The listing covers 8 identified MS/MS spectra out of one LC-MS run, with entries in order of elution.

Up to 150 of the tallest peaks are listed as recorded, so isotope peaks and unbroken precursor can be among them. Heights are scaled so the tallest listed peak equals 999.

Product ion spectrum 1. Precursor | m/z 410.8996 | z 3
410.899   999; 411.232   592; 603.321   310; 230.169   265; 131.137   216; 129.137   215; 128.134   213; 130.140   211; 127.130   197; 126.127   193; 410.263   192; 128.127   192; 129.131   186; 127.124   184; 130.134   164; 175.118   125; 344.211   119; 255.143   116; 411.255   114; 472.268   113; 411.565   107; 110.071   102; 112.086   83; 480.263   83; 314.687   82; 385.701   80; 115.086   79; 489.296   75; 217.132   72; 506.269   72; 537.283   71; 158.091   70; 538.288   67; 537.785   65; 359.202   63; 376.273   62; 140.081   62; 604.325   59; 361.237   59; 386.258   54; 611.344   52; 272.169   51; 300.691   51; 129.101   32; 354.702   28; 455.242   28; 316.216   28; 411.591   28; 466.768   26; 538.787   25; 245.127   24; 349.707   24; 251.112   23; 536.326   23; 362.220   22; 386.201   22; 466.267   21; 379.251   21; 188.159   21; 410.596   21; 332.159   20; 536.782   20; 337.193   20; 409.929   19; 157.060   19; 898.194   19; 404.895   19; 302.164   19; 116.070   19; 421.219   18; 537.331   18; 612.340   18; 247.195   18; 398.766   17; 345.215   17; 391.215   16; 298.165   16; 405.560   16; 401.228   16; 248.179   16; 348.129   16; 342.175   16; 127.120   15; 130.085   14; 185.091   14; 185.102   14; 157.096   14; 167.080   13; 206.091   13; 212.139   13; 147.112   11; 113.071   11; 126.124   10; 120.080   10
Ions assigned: 175.118 (y1); 272.169 (y2); 359.202 (y3); 506.269 (y4); 603.321 (y5); 302.164 (y5^2); 344.211 (b1); 472.268 (b2); 314.687 (b3^2); 480.263 (b6^2); 158.091 (y1-17); 255.143 (y2-17); 342.175 (y3-17); 245.127 (y4-17^2); 455.242 (b2-17); 611.344 (b3-17); 354.702 (b4-17^2); 316.216 (a1); 404.895 (precursor-18^3); 410.899 (precursor^3); 157.096 (int(SP-28)); 167.080 (int(SP-18)); 185.091 (int(SP)); 332.159 (int(PFS)); 401.228 (int(RPF)); 112.086 (immonium R-17); 120.080 (immonium F); 230.169 (intact tag); 126.124 (tag reporter); 126.127 (tag reporter); 127.120 (tag reporter); 127.124 (tag reporter); 127.130 (tag reporter); 128.127 (tag reporter); 128.134 (tag reporter); 129.131 (tag reporter); 129.137 (tag reporter); 130.134 (tag reporter); 130.140 (tag reporter); 131.137 (tag reporter); 345.215 (b1 iso1); 411.232 (precursor^3 iso1); 411.565 (precursor^3 iso2); 604.325 (y5 iso1)
Proposed sequence: [TMT6plex]-NQRPFSPR 0.99
Theoretical neutral mass: 1229.6832 Da

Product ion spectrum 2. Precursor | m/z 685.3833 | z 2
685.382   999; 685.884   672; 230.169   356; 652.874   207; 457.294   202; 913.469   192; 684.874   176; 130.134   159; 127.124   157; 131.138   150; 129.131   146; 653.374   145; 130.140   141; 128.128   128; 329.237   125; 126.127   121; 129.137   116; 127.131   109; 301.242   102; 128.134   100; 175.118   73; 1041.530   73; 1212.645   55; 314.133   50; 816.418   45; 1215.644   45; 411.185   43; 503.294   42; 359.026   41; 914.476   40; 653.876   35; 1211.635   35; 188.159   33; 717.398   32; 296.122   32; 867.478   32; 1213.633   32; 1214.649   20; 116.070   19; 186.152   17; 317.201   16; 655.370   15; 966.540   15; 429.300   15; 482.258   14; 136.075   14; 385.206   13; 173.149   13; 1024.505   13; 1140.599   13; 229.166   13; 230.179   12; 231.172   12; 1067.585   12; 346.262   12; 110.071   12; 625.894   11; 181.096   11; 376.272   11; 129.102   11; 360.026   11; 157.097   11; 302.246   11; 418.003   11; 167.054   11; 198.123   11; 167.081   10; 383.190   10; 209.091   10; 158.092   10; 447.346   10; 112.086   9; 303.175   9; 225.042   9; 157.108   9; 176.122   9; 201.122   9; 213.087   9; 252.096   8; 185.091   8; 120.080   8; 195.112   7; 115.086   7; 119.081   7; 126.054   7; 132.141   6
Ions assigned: 175.118 (y1); 303.175 (y2); 503.294 (y4); 816.418 (y7); 913.469 (y8); 1041.530 (y9); 329.237 (b1); 457.294 (b2); 867.478 (b6); 966.540 (b7); 1067.585 (b8); 157.108 (y1-18); 158.092 (y1-17); 1024.505 (y9-17); 301.242 (a1); 429.300 (a2); 685.382 (precursor^2); 157.097 (int(PS-28)); 167.081 (int(PS-18)); 185.091 (int(PS)); 195.112 (int(PP)); 201.122 (int(VT)); 296.122 (int(PSE-18)); 314.133 (int(PSE)); 411.185 (int(PPSE)); 112.086 (immonium R-17); 230.169 (intact tag); 126.127 (tag reporter); 127.124 (tag reporter); 127.131 (tag reporter); 128.128 (tag reporter); 128.134 (tag reporter); 129.131 (tag reporter); 129.137 (tag reporter); 130.134 (tag reporter); 130.140 (tag reporter); 131.138 (tag reporter); 132.141 (tag reporter iso1); 176.122 (y1 iso1); 231.172 (intact tag iso1); 302.246 (a1 iso1); 685.884 (precursor^2 iso1); 914.476 (y8 iso1)
Proposed sequence: [TMT6plex]-VQPPSEVTQR 0.99
Theoretical neutral mass: 1368.7564 Da

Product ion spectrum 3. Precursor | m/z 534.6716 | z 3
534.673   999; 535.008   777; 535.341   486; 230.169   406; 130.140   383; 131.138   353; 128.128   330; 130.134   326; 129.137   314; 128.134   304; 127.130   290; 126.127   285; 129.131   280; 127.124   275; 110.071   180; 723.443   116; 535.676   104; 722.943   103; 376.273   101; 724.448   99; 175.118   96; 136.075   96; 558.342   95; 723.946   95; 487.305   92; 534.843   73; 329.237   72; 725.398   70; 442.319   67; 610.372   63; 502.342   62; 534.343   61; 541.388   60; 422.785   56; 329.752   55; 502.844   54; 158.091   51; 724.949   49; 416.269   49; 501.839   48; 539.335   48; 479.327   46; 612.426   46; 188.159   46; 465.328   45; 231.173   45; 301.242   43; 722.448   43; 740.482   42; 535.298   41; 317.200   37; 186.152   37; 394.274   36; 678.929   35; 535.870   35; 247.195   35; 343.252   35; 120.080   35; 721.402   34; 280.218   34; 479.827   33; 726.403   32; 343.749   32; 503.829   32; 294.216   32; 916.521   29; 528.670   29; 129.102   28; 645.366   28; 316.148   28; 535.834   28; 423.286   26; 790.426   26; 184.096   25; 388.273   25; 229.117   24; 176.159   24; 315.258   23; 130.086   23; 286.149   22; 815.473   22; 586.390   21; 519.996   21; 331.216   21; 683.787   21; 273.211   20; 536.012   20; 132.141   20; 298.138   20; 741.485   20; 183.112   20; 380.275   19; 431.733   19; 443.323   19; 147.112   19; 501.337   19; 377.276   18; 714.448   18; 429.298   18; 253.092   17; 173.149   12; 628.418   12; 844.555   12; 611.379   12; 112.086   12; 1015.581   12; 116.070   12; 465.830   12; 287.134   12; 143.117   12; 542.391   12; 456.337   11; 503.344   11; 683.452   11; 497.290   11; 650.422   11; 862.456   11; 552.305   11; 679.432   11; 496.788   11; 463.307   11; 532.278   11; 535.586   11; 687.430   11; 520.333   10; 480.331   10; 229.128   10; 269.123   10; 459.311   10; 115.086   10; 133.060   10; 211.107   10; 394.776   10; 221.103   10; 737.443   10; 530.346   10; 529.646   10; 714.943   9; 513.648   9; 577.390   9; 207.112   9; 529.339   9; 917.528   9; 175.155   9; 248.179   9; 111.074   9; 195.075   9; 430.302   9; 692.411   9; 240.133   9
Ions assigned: 175.118 (y1); 532.278 (y5); 645.366 (y6); 815.473 (y8); 916.521 (y9); 1015.581 (y10); 294.216 (b1^2); 343.749 (b2^2); 394.274 (b3^2); 844.555 (b4); 422.785 (b4^2); 479.327 (b5^2); 586.390 (b7^2); 650.422 (b8^2); 678.929 (b9^2); 714.448 (b10^2); 158.091 (y1-17); 229.128 (y2-17); 286.149 (y3-17); 577.390 (b7-18^2); 528.670 (precursor-18^3); 534.673 (precursor^3); 112.086 (immonium R-17); 230.169 (intact tag); 126.127 (tag reporter); 127.124 (tag reporter); 127.130 (tag reporter); 128.128 (tag reporter); 128.134 (tag reporter); 129.131 (tag reporter); 129.137 (tag reporter); 130.134 (tag reporter); 130.140 (tag reporter); 131.138 (tag reporter); 132.141 (tag reporter iso1); 231.173 (intact tag iso1); 394.776 (b3^2 iso1); 423.286 (b4^2 iso1); 479.827 (b5^2 iso1); 480.331 (b5^2 iso2); 535.008 (precursor^3 iso1); 535.341 (precursor^3 iso2); 535.676 (precursor^3 iso3); 679.432 (b9^2 iso1); 714.943 (b10^2 iso1); 917.528 (y9 iso1)
Proposed sequence: [TMT6plex]-K[TMT6plex]VTGIITQGAR 0.99
Theoretical neutral mass: 1601.0030 Da | Source protein: Lactadherin (Mfge8, P70490)
Apparently also in the isolation window: [TMT6plex]-VLVAQHDAYK[TMT6plex]/3 at m/z 534.65, with 376.273 (y1); 442.319 (b2); 539.335 (y2); 541.388 (b3); 610.372 (y3); 612.426 (b4); 725.398 (y4); 740.482 (b5); 862.456 (y5)

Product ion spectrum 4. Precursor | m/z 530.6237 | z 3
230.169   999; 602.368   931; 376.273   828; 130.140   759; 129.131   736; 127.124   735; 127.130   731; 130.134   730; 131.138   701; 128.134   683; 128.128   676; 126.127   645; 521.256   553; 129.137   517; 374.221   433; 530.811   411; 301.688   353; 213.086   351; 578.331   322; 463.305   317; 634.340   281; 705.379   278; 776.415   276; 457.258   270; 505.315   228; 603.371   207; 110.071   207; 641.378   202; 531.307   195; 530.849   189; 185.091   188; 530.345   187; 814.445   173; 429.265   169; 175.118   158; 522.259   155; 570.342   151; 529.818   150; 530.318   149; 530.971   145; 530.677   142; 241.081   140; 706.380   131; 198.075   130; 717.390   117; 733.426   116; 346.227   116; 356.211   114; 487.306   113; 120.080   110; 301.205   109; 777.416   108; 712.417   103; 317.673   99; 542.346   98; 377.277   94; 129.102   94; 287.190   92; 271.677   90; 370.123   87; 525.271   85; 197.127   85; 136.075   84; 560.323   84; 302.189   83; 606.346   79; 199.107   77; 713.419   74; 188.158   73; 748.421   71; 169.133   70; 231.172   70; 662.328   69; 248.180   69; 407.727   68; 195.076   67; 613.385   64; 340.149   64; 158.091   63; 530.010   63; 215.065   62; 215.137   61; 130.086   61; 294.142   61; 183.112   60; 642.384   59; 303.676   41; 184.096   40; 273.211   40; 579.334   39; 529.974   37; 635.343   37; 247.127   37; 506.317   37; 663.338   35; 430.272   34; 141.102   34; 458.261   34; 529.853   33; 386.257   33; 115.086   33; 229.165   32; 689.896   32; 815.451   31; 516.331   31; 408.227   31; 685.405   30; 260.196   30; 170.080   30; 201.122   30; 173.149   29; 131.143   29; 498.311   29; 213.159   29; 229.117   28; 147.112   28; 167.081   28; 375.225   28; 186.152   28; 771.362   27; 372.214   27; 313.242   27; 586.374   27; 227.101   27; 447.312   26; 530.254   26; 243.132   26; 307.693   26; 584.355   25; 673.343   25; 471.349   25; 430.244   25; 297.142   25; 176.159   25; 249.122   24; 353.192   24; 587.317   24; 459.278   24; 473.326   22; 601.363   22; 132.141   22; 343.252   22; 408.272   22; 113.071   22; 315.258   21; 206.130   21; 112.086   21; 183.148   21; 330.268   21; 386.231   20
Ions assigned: 376.273 (y1); 505.315 (y2); 602.368 (y3); 301.688 (y3^2); 717.390 (y4); 814.445 (y5); 407.727 (y5^2); 287.190 (b1); 374.221 (b2); 521.256 (b3); 634.340 (b4); 705.379 (b5); 776.415 (b6); 487.306 (y2-18); 584.355 (y3-18); 356.211 (b2-18); 457.258 (b3-64); 570.342 (b4-64); 641.378 (b5-64); 712.417 (b6-64); 346.227 (a2); 606.346 (a4); 748.421 (a6); 185.091 (int(PD-28)); 199.107 (int(PE-28)); 213.086 (int(PD)); 227.101 (int(PE)); 230.169 (intact tag); 126.127 (tag reporter); 127.124 (tag reporter); 127.130 (tag reporter); 128.128 (tag reporter); 128.134 (tag reporter); 129.131 (tag reporter); 129.137 (tag reporter); 130.134 (tag reporter); 130.140 (tag reporter); 131.138 (tag reporter); 131.143 (tag reporter); 132.141 (tag reporter iso1); 231.172 (intact tag iso1); 302.189 (y3^2 iso1); 375.225 (b2 iso1); 377.277 (y1 iso1); 408.227 (y5^2 iso1); 458.261 (b3-64 iso1); 506.317 (y2 iso1); 522.259 (b3 iso1); 603.371 (y3 iso1); 635.343 (b4 iso1); 642.384 (b5-64 iso1); 706.380 (b5 iso1); 713.419 (b6-64 iso1); 777.416 (b6 iso1); 815.451 (y5 iso1)
Proposed sequence: [TMT6plex]-GSM[Oxidation]IAAPDPEK[TMT6plex] 0.99
Theoretical neutral mass: 1588.8536 Da

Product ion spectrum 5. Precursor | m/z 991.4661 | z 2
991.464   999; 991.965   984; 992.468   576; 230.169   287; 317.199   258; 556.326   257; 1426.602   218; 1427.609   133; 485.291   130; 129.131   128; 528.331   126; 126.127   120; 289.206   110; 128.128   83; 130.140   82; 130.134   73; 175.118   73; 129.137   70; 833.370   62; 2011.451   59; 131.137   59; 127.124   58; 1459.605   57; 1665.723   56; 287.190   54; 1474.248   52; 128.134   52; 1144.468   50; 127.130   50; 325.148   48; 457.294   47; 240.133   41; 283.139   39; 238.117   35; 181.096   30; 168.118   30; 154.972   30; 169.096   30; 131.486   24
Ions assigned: 175.118 (y1); 1144.468 (y10); 1426.602 (y13); 1665.723 (y16); 833.370 (y16^2); 317.199 (b1); 485.291 (b3); 556.326 (b4); 289.206 (a1); 457.294 (a3); 528.331 (a4); 991.464 (precursor^2); 169.096 (int(PA)); 240.133 (int(PAA)); 283.139 (int(PGQ)); 230.169 (intact tag); 126.127 (tag reporter); 127.124 (tag reporter); 127.130 (tag reporter); 128.128 (tag reporter); 128.134 (tag reporter); 129.131 (tag reporter); 129.137 (tag reporter); 130.134 (tag reporter); 130.140 (tag reporter); 131.137 (tag reporter); 991.965 (precursor^2 iso1); 992.468 (precursor^2 iso2); 1427.609 (y13 iso1)
Proposed sequence: [TMT6plex]-SPAAPGQSPTGSVC[Methylthio]YER 0.90
Theoretical neutral mass: 1980.9236 Da

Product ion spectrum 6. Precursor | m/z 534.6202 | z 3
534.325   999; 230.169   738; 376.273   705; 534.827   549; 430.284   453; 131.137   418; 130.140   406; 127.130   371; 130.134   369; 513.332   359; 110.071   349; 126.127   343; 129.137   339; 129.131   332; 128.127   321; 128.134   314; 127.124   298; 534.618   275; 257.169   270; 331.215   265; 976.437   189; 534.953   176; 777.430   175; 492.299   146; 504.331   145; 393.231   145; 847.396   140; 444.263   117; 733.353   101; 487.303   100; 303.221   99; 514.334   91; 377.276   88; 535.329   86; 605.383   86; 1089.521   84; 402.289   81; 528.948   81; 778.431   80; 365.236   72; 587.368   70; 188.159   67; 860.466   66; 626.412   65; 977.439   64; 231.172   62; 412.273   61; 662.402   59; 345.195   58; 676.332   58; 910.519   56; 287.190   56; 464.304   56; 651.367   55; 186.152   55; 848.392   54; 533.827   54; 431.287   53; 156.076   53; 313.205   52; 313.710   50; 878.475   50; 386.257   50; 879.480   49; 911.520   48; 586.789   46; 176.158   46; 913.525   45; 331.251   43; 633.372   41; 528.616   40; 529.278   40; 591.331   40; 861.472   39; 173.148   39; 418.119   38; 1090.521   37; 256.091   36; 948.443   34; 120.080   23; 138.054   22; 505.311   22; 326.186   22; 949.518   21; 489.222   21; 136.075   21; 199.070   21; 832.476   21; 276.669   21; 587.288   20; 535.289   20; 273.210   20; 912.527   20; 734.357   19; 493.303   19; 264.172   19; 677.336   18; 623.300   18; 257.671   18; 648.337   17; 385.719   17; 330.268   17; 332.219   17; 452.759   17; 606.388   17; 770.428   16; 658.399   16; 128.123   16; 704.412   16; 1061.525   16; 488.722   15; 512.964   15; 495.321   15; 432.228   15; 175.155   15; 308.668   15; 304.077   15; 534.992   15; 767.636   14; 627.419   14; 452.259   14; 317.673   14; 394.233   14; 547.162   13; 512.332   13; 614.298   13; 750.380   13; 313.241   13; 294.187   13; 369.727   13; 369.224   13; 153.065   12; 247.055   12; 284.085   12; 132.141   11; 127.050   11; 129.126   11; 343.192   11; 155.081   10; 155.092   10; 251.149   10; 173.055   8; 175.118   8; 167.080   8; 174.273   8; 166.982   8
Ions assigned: 376.273 (y1); 513.332 (y2); 257.169 (y2^2); 626.412 (y3); 586.789 (y8^2); 331.215 (b1); 430.284 (b2); 676.332 (b4); 733.353 (b5); 847.396 (b6); 976.437 (b7); 1089.521 (b8); 495.321 (y2-18); 369.224 (y4-18^2); 412.273 (b2-18); 303.221 (a1); 402.289 (a2); 648.337 (a4); 948.443 (a7); 1061.525 (a8); 528.616 (precursor-18^3); 528.948 (precursor-17^3); 534.618 (precursor^3); 247.055 (int(PC[Methylthio])); 251.149 (int(LH)); 304.077 (int(PC[Methylthio]G)); 418.119 (int(PC[Methylthio]GN)); 547.162 (int(PC[Methylthio]GNE)); 110.071 (immonium H); 230.169 (intact tag); 126.127 (tag reporter); 127.124 (tag reporter); 127.130 (tag reporter); 128.123 (tag reporter); 128.127 (tag reporter); 128.134 (tag reporter); 129.126 (tag reporter); 129.131 (tag reporter); 129.137 (tag reporter); 130.134 (tag reporter); 130.140 (tag reporter); 131.137 (tag reporter); 132.141 (tag reporter iso1); 231.172 (intact tag iso1); 257.671 (y2^2 iso1); 332.219 (b1 iso1); 377.276 (y1 iso1); 431.287 (b2 iso1); 514.334 (y2 iso1); 529.278 (precursor-17^3 iso1); 534.953 (precursor^3 iso1); 535.289 (precursor^3 iso2); 587.288 (y8^2 iso1); 627.419 (y3 iso1); 677.336 (b4 iso1); 734.357 (b5 iso1); 848.392 (b6 iso1); 977.439 (b7 iso1); 1090.521 (b8 iso1)
Proposed sequence: [TMT6plex]-TVPC[Methylthio]GNELHK[TMT6plex] 0.99
Theoretical neutral mass: 1600.8471 Da

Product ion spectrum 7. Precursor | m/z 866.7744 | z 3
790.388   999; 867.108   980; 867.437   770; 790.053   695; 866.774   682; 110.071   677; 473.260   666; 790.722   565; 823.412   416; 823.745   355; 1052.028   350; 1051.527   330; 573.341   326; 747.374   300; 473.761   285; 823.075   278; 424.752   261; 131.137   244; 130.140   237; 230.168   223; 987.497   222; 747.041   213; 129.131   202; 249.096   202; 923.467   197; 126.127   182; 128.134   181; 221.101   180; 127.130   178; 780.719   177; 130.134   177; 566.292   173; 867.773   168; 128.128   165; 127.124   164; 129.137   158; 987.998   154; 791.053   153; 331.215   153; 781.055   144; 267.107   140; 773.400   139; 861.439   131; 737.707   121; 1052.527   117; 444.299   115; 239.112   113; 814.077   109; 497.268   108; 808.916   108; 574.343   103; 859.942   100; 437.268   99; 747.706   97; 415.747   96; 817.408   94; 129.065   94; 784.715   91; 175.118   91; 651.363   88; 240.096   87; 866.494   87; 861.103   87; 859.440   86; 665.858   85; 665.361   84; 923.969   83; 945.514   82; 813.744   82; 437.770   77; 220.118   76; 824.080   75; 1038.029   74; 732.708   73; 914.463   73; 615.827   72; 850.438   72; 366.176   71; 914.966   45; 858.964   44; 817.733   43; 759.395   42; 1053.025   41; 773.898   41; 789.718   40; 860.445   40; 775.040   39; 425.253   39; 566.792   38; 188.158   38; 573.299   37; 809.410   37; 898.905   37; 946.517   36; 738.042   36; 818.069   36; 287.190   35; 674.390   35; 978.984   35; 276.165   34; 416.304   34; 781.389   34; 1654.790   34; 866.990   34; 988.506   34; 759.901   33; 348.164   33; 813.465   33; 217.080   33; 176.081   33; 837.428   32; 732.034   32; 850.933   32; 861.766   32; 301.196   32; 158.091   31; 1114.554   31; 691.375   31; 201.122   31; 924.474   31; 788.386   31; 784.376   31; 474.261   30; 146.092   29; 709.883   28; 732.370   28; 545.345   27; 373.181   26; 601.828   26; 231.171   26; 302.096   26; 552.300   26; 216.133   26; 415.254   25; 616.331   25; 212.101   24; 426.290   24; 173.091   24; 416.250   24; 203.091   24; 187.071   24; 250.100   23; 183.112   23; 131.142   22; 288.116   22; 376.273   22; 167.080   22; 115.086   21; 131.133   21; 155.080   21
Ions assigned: 497.268 (y4); 331.215 (b1); 444.299 (b2); 573.341 (b3); 674.390 (b4); 415.747 (b5^2); 945.514 (b6); 473.260 (b6^2); 566.292 (b8^2); 615.827 (b9^2); 665.361 (b10^2); 773.400 (b12^2); 808.916 (b13^2); 859.440 (b14^2); 923.467 (b15^2); 987.497 (b16^2); 1051.527 (b17^2); 426.290 (b2-18); 813.465 (b5-17); 1114.554 (b8-17); 850.438 (b14-18^2); 914.463 (b15-18^2); 978.984 (b16-17^2); 416.304 (a2); 545.345 (a3); 861.103 (precursor-17^3); 866.774 (precursor^3); 155.080 (int(AT-18)); 173.091 (int(AT)); 187.071 (int(GE)); 217.080 (int(SE)); 239.112 (int(HE-28)); 249.096 (int(HE-18)); 267.107 (int(HE)); 288.116 (int(SEA)); 302.096 (int(DGE)); 348.164 (int(HEV-18)); 366.176 (int(HEV)); 373.181 (int(TRD)); 110.071 (immonium H); 230.168 (intact tag); 126.127 (tag reporter); 127.124 (tag reporter); 127.130 (tag reporter); 128.128 (tag reporter); 128.134 (tag reporter); 129.131 (tag reporter); 129.137 (tag reporter); 130.134 (tag reporter); 130.140 (tag reporter); 131.133 (tag reporter); 131.137 (tag reporter); 131.142 (tag reporter); 231.171 (intact tag iso1); 250.100 (int(HE-18) iso1); 416.250 (b5^2 iso1); 473.761 (b6^2 iso1); 474.261 (b6^2 iso2); 566.792 (b8^2 iso1); 574.343 (b3 iso1); 616.331 (b9^2 iso1); 665.858 (b10^2 iso1); 773.898 (b12^2 iso1); 850.933 (b14-18^2 iso1); 859.942 (b14^2 iso1); 860.445 (b14^2 iso2); 861.439 (precursor-17^3 iso1); 861.766 (precursor-17^3 iso2); 867.108 (precursor^3 iso1); 867.437 (precursor^3 iso2); 867.773 (precursor^3 iso3); 914.966 (b15-18^2 iso1); 923.969 (b15^2 iso1); 924.474 (b15^2 iso2); 946.517 (b6 iso1); 987.998 (b16^2 iso1); 988.506 (b16^2 iso2); 1052.028 (b17^2 iso1); 1052.527 (b17^2 iso2); 1053.025 (b17^2 iso3)
Proposed sequence: [TMT6plex]-TIETRDGEVVSEATQQQHEVL 0.99
Theoretical neutral mass: 2597.3136 Da

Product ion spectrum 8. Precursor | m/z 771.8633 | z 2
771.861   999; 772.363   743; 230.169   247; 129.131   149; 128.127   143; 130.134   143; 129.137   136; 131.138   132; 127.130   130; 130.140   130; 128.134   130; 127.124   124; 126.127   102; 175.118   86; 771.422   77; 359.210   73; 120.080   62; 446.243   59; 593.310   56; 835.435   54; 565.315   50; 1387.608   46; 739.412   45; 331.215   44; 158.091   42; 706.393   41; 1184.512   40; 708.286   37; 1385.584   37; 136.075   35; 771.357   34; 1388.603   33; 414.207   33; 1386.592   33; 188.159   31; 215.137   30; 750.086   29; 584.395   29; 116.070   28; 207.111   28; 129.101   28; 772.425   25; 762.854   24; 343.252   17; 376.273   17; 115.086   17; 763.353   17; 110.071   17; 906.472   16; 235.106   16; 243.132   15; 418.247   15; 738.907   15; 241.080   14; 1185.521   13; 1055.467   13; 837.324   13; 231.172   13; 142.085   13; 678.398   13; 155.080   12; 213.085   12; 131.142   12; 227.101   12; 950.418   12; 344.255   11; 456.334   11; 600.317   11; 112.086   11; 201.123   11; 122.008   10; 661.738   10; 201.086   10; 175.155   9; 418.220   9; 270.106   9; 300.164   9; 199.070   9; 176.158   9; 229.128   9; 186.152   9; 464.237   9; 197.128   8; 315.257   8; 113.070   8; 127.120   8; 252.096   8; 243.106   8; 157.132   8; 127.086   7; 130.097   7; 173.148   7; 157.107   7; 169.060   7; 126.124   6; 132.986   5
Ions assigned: 175.118 (y1); 708.286 (y6); 837.324 (y7); 950.418 (y8); 1184.512 (y10); 359.210 (b1); 446.243 (b2); 593.310 (b3); 706.393 (b4); 835.435 (b5); 906.472 (b6); 1055.467 (b7); 157.107 (y1-18); 158.091 (y1-17); 229.128 (y2-17); 331.215 (a1); 418.247 (a2); 565.315 (a3); 678.398 (a4); 762.854 (precursor-18^2); 771.861 (precursor^2); 201.086 (int(EA)); 207.111 (int(SF-28)); 215.137 (int(LE-28)); 235.106 (int(SF)); 243.106 (int(QN)); 243.132 (int(LE)); 112.086 (immonium R-17); 120.080 (immonium F); 230.169 (intact tag); 126.124 (tag reporter); 126.127 (tag reporter); 127.120 (tag reporter); 127.124 (tag reporter); 127.130 (tag reporter); 128.127 (tag reporter); 128.134 (tag reporter); 129.131 (tag reporter); 129.137 (tag reporter); 130.134 (tag reporter); 130.140 (tag reporter); 131.138 (tag reporter); 131.142 (tag reporter); 231.172 (intact tag iso1); 763.353 (precursor-18^2 iso1); 772.363 (precursor^2 iso1); 1185.521 (y10 iso1)
Proposed sequence: [TMT6plex]-ESFLEAC[Methylthio]QNAR 0.99
Theoretical neutral mass: 1541.7169 Da

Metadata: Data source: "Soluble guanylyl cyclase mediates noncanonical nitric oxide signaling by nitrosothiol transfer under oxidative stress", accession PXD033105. Organisms in this study: Mus musculus and Rattus norvegicus. The study asks how soluble guanylyl cyclase (GC1) alpha subunit transfers nitrosothiols to other proteins (transnitrosation) under oxidative stress, including to oxidized thioredoxin 1 and RhoA. Cysteine S-nitrosation targets were identified by TMT-labelled quantitative proteomics with biotin-switch enrichment of modified peptides. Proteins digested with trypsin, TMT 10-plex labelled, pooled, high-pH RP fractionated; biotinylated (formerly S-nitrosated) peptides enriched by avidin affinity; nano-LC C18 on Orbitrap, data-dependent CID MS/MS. Protease used: trypsin. MS instrument: Q Exactive HF.